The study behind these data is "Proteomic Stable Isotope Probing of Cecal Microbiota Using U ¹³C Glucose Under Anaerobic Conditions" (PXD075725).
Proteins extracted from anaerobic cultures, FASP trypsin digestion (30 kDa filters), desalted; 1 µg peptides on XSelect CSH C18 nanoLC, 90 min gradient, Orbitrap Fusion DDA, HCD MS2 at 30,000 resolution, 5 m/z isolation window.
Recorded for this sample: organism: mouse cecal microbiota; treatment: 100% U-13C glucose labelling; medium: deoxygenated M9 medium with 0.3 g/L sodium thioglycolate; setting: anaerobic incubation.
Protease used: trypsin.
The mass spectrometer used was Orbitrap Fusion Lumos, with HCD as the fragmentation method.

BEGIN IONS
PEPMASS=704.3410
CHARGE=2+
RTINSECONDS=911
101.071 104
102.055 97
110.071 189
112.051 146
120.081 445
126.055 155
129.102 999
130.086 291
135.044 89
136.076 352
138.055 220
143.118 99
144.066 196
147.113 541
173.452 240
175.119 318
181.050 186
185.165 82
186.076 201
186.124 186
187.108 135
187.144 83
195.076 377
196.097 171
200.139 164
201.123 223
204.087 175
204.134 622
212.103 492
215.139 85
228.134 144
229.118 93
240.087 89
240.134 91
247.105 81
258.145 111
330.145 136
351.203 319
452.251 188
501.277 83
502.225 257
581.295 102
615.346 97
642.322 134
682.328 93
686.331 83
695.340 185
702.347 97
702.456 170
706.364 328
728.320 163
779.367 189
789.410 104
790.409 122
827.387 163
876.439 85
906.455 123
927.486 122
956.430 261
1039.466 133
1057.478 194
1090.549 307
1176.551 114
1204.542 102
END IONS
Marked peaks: y1 +K (147.11); y2 +G (204.13); y3 +F (351.20); y4 +T (452.25); y5 +E (581.30); y8 +PEV (906.46); b4 (502.23); b6 +PE (728.32); b7 +V (827.39); b8 +E (956.43); b9 +T (1057.48); b10 +F (1204.54); y1-H2O (129.10); y1-NH3 (130.09); y2-H2O (186.12); y2-NH3 (187.11); b9-H2O (1039.47); a10 (1176.55); precursor-H2O^2 (695.34); E immonium (102.06); F immonium (120.08)
Likeliest peptide: TERDPEVETFGK [confident, 99%]
Modifications: none | Chemical formula: C60H94N16O23 | Calculated monoisotopic mass: 1406.6678 Da | Error: -0.2 ppm | Intensity explained: 44% | Bonds covered: 7 of 11